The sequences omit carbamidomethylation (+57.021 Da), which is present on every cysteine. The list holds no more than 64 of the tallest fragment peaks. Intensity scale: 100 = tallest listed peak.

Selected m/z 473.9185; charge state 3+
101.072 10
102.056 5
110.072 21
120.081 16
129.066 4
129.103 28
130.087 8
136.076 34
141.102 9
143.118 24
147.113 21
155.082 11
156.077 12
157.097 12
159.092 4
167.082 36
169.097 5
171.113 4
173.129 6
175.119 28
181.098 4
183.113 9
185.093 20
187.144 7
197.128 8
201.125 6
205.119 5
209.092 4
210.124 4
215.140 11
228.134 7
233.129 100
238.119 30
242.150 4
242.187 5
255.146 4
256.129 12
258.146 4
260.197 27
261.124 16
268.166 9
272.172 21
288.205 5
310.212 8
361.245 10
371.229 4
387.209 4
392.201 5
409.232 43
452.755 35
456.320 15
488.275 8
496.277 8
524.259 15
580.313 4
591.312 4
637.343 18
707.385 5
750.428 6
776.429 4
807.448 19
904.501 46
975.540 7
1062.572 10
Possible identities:
1) PYPSAPGLLDHPR	99%
Mods: none; Elemental formula: C65H98N18O18; Calculated mass: 1418.7306 Da; Mass error: +2.1 ppm; Matched intensity: 70%; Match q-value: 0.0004
Assigned peaks: 175.119: y1 | 272.172: y2 | 409.232: y3 | 205.119: y3²⁺ | 524.259: y4 | 637.343: y5 | 750.428: y6 | 807.448: y7 | 904.501: y8 | 452.755: y8²⁺ | 975.540: y9 | 488.275: y9²⁺ | 1062.572: y10 | 580.313: y11²⁺ | 261.124: b2 | 255.146: y2-NH3 | 392.201: y3-NH3 | 233.129: a2 | 141.102: internal-AP-CO | 143.118: internal-GL-CO | 155.082: internal-PG | 157.097: internal-PS-CO | 167.082: internal-PS-H2O | 169.097: internal-AP | 171.113: internal-GL | 185.093: internal-PS | 238.119: internal-PSA-H2O | 256.129: internal-PSA | 268.166: internal-PGL | 496.277: internal-PGLLD | 110.072: imm(H) | 136.076: imm(Y)

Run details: Cleavage enzyme: trypsin. Recorded on Q Exactive HF.